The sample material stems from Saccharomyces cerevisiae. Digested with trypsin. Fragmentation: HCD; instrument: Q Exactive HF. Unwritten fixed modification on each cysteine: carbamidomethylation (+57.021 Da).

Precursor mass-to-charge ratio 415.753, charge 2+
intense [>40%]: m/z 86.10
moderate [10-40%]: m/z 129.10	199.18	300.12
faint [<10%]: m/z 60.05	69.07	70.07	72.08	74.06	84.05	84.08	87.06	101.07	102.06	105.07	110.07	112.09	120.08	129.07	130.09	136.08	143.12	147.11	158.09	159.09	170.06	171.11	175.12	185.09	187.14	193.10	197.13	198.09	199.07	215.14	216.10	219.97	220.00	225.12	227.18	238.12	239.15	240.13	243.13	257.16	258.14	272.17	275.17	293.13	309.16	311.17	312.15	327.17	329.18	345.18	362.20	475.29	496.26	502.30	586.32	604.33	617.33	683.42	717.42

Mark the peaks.
Imm-S at 60.05; Imm-E-18 at 84.05; Imm-K-17 at 84.08; Imm-L/I at 86.10; Imm-Q at 101.07; Imm-E at 102.06; y1-18 at 129.10; y1-17 at 130.09; y1 at 147.11; internal-SQ-18 at 198.09; a2 at 199.18; internal-IE-28 at 215.14; internal-SQ at 216.10; internal-IE-18 at 225.12; b2 at 227.18; internal-IE at 243.13; y2-18 at 257.16; y2-17 at 258.14; y2 at 275.17; internal-LSQ-18 at 311.17; internal-LSQ at 329.18; y3-17 at 345.18; y3 at 362.20; y4 at 475.29; y5-18 at 586.32; y5 at 604.33; y6 at 717.42

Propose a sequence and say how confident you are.
1) IIELSQK (prob. 99%)

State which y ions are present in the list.
y1, y2, y3, y4, y5 and y6.

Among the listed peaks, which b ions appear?
b2.

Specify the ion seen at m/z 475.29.
The identity of the m/z 475.29 peak is y4: the last 4 residues (LSQK), charge 1+.